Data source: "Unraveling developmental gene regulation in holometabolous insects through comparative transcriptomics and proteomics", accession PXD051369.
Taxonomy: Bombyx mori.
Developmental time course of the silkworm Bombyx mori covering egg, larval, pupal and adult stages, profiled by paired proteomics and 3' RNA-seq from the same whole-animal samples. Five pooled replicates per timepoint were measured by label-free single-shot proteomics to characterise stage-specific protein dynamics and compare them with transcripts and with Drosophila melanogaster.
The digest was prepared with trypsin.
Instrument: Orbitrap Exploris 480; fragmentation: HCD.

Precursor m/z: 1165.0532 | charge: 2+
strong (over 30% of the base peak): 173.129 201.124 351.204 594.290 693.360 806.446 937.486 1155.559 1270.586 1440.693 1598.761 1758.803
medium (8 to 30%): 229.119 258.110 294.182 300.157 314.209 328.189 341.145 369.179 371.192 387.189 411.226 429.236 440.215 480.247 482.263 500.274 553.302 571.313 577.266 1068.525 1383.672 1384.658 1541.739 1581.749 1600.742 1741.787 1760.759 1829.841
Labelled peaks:
294.182: y2 +FK
351.204: y3 +G
480.247: y4 +E
594.290: y5 +N
693.360: y6 +V
806.446: y7 +L
937.486: y8 +M
1068.525: y9 +M
1155.559: y10 +S
1270.586: y11 +D
1383.672: y12 +I
1440.693: y13 +G
1541.739: y14 +T
1598.761: y15 +G
1758.803: y16 +C(cam)
1829.841: y17 +A
201.124: b2 +TV
314.209: b3 +L
429.236: b4 +D
500.274: b5 +A
571.313: b6 +A
577.266: y5-NH3
1581.749: y15-NH3
411.226: b4-H2O
482.263: b5-H2O
553.302: b6-H2O
173.129: a2
229.119: int(LD)
258.110: int(DAA)
300.157: int(LDA)
328.189: int(VLD)
371.192: int(LDAA)
387.189: int(TGID)
Candidates:
1. TVLDAAC(cam)GTGIDSMMLVNEGFK	firm, 99%
Modifications: carbamidomethylation on C7; Calculated monoisotopic mass: 2328.0800 Da; Error: +5.1 ppm; Share of listed intensity explained: 92%; Cleavages seen: 19 of 21; Protein match: Glycine N-methyltransferase (101738705, A0A8R2M244); Residues: 61-82; Species: Bombyx mori; Observed mass: 2328.092 Da